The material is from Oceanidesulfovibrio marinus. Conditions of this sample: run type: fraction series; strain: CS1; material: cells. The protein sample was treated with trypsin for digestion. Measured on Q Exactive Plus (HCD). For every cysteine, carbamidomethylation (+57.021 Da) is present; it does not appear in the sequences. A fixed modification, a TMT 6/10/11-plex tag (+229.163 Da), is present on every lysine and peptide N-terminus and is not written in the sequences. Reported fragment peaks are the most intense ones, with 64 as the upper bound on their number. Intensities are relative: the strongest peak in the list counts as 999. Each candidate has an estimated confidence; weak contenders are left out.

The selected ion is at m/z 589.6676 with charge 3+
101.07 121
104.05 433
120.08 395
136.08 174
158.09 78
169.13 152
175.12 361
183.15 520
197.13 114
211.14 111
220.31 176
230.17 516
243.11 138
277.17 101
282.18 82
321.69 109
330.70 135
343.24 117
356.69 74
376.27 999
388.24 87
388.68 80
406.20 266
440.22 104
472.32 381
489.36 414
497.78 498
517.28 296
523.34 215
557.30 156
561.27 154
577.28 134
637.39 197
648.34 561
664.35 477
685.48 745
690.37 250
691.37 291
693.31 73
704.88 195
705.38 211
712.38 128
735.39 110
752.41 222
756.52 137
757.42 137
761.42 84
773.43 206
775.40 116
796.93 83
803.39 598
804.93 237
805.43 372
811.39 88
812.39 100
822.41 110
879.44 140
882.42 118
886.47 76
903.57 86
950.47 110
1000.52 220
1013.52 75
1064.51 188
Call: EKYDWDLIAR, confident, 98%
Mods: only the fixed ones | Calculated monoisotopic mass: 1765.9769 Da | Share of listed intensity explained: 25% | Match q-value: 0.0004 | Protein match: Glycosyltransferase family 4 protein (E8L03_20225, A0ABX6NLK0) | Observed mass: 1765.981 Da | Order taken from the database: E1-D4, W5-D6
Identified fragments:
imm(Y) 136.08
y1-NH3 158.09
y1 175.12
intact tag 230.17
y4 472.32
b4 2+ 497.78
b6 2+ 648.34
b7 2+ 704.88
b7 2+ isotope 705.38
b8-H2O 2+ 752.41
b8 2+ 761.42
y6 773.43
b9 2+ 796.93
Probable second peptide in the scan: GTPTGCPIAPVIK/3 at m/z 590.35, with y1 376.27, b2 388.24, y2 489.36, y4 685.48, y5 756.52, b6 803.39, b8 1013.52